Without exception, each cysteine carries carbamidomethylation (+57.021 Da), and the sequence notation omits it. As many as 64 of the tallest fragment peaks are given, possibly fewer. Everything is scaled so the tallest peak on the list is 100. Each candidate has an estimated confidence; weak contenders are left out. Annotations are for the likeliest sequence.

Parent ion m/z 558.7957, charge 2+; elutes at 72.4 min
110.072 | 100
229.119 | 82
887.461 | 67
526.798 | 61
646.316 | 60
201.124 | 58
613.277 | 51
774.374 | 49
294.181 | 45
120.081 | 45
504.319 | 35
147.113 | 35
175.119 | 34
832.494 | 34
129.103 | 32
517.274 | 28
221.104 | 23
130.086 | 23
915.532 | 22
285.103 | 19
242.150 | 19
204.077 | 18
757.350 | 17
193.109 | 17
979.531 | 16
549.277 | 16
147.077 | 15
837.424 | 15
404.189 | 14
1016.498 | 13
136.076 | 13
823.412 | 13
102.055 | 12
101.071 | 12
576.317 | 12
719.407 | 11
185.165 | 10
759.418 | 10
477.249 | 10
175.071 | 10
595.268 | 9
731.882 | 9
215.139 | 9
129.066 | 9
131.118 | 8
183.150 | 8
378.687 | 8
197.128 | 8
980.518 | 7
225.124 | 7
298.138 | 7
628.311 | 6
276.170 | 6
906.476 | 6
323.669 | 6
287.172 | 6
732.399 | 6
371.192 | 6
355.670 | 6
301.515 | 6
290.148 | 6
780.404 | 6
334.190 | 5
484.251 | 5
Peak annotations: 147.113 is y1 +K | 294.181 is y2 +F | 504.319 is y4 +PL | 719.407 is y6 +SQ | 832.494 is y7 +L | 979.531 is y8 +M[+15.9949] | 285.103 is b2 +HM[+15.9949] | 613.277 is b5 +LSQ | 355.670 is b6++ +P | 823.412 is b7 +L | 129.103 is y1-H2O | 130.086 is y1-NH3 | 276.170 is y2-H2O | 915.532 is y8-CH4SO | 221.104 is b2-CH4SO | 334.190 is b3-CH4SO | 549.277 is b5-CH4SO | 595.268 is b5-H2O | 298.138 is b5-H2O++ | 759.418 is b7-CH4SO | 526.798 is precursor-CH4SO++ | 101.071 is imm Q | 110.072 is imm H | 120.081 is imm F
Match: HM[+15.9949]LSQPLFK (confidence 99%)
Elemental formula: C51H81N13O13S
Calculated monoisotopic mass: 1115.5798 Da
Share of listed intensity explained: 47%
Bonds covered: 7 of 8
Organism: Gallus gallus
Precursor neutral mass: 1115.577 Da
Order taken from the database: S4-Q5

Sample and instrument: Automated in-StageTip (PreOmics iST) lysis, reduction and alkylation at 95 °C, trypsin/LysC digestion; eukaryotic peptides fractionated into 8 high-pH reversed-phase fractions; nanoLC on uPAC micropillar columns, label-free DDA on Q Exactive HF-X. The peptides result from digestion with trypsin. For these spectra the fragmentation method was HCD.